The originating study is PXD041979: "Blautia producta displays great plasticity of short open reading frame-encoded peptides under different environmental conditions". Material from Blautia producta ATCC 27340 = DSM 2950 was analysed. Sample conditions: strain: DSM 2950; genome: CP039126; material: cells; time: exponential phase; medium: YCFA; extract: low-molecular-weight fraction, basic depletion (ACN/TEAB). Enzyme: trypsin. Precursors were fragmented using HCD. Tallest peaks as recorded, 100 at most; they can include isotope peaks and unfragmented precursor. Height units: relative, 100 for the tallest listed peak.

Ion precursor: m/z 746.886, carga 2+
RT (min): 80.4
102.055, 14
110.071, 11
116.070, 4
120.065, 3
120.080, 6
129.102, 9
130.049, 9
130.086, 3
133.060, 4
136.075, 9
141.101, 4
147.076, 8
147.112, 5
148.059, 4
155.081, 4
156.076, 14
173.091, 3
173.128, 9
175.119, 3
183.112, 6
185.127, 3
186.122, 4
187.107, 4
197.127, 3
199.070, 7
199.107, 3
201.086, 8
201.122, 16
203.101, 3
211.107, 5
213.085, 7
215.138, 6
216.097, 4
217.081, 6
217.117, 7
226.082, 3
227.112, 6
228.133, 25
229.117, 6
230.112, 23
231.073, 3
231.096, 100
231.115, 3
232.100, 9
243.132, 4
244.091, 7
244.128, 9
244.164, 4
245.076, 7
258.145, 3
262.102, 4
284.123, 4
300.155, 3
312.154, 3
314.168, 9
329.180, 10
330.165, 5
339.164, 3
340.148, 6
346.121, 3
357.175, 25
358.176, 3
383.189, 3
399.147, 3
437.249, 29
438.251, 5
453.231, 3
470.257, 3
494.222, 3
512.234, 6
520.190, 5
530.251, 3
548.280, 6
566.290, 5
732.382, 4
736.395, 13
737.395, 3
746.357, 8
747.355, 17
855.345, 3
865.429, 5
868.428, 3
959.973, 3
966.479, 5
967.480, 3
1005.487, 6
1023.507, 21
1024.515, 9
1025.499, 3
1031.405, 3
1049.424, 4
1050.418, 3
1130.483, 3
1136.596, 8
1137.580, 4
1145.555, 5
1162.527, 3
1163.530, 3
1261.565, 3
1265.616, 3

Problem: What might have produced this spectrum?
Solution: LNELGTEGIEPLAH
Confidence: 0.99

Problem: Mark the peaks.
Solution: y1 at 156.076 | y2 at 227.112 | y4 at 437.249 | y5 at 566.290 | y7 at 736.395 | y8 at 865.429 | y9 at 966.479 | y10 at 1023.507 | y11 at 1136.596 | b2 at 228.133 | b3 at 357.175 | b4 at 470.257 | y5-H2O at 548.280 | y10-H2O at 1005.487 | b2-NH3 at 211.107 | b3-H2O at 339.164 | b3-NH3 at 340.148 | b4-NH3 at 453.231 | a3 at 329.180 | ELG internal at 300.155 | immonium E at 102.055 | immonium H at 110.071 | b3 isotope at 358.176 | y4 isotope at 438.251 | y7 isotope at 737.395 | y9 isotope at 967.480 | y10 isotope at 1024.515

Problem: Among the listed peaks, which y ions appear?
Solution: y1, y2, y4, y5, y7, y8, y9, y10 and y11.

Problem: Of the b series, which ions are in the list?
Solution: b2, b3 and b4.

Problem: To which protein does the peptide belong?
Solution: Aspartyl/glutamyl-tRNA(Asn/Gln) amidotransferase subunit C (gatC, A0ABX6J8X1), residues 44 to 57.